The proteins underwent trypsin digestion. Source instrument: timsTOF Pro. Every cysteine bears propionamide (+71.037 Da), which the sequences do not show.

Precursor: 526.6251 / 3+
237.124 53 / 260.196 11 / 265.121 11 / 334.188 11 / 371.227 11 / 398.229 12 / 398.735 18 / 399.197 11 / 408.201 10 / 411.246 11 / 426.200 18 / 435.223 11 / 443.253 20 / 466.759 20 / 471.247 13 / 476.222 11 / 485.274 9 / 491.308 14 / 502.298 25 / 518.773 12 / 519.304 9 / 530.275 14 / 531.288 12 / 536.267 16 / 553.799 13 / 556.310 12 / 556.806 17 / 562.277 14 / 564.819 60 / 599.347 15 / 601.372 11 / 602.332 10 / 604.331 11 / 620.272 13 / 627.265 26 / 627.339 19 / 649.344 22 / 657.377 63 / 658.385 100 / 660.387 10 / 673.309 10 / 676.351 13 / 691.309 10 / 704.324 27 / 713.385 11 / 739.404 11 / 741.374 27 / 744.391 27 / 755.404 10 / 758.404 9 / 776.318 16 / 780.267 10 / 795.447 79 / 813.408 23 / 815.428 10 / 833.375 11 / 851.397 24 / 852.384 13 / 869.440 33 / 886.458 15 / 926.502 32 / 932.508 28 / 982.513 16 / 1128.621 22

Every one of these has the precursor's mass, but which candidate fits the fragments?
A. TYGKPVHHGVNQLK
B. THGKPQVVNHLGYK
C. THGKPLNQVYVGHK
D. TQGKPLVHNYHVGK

A, sequence TYGKPVHHGVNQLK. b and y ions matched to peaks: 12 for A, 1 for B, 0 for C and 0 for D.

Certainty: 99%
Fragment matches:
mz,ion
237.124,a2+
260.196,y2+
265.121,b2+
334.188,internal-PVH
371.227,y3-NH3+
398.229,y7++
399.197,internal-GVNQ
408.201,internal-HGVN
466.759,y8++
471.247,internal-PVHH
485.274,y4-NH3+
502.298,y4+
530.275,b10-NH3++
556.310,y10-NH3++
564.819,y10++
601.372,y5+
627.339,internal-PVHHGV
657.377,y12++
658.385,y6+
795.447,y7+
932.508,y8+
1128.621,y10+